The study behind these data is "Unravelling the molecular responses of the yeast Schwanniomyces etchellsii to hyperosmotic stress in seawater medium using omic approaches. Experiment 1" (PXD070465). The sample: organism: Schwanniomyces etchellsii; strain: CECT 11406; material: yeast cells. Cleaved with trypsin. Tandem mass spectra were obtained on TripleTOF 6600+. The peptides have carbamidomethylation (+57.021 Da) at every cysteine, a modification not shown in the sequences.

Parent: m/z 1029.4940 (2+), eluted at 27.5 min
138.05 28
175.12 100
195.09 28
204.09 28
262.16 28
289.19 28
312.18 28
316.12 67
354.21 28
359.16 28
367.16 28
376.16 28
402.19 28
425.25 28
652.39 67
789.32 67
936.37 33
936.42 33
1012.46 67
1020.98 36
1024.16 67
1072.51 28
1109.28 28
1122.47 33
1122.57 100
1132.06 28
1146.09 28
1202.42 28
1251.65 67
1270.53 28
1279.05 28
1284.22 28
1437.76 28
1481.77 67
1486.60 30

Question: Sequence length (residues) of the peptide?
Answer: Peptide length = 17 residues.

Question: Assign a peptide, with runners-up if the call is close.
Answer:
  NSNFNTEEWNGLNLLHR - 0.99

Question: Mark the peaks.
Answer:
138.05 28 unknown
175.12 100 y1
195.09 28 unknown
204.09 28 unknown
262.16 28 unknown
289.19 28 unknown
312.18 28 y2
316.12 67 b3
354.21 28 unknown
359.16 28 unknown
367.16 28 unknown
376.16 28 internal NFN
402.19 28 unknown
425.25 28 y3
652.39 67 y5
789.32 67 b7-H2O
936.37 33 b8
936.42 33 unknown
1012.46 67 unknown
1020.98 36 prec-NH3 2+
1024.16 67 unknown
1072.51 28 unknown
1109.28 28 unknown
1122.47 33 unknown
1122.57 100 unknown
1132.06 28 unknown
1146.09 28 unknown
1202.42 28 unknown
1251.65 67 y10
1270.53 28 unknown
1279.05 28 unknown
1284.22 28 unknown
1437.76 28 unknown
1481.77 67 y12
1486.60 30 unknown

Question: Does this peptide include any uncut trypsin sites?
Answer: The peptide contains none.

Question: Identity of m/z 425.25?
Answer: m/z 425.25: y3, the last 3 residues (LHR), charge 1+.

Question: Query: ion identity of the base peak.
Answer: mz=175.12; ion=y1; description=the last residue (R), charge 1+